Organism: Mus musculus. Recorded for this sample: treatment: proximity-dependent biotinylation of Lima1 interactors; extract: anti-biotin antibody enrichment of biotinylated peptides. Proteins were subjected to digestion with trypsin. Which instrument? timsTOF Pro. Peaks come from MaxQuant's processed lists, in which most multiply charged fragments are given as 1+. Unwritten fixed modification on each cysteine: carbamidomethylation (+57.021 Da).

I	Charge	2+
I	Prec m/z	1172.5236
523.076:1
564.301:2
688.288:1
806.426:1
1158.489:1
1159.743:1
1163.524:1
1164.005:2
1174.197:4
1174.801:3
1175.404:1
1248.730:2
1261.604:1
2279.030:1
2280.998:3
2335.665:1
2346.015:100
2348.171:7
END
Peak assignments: 564.301: y5, 688.288: b5, 806.426: y7, 1163.524: p-H2O++, 1164.005: p-NH3++
Best match: WCNVQSTQEEFEELTTSQK, low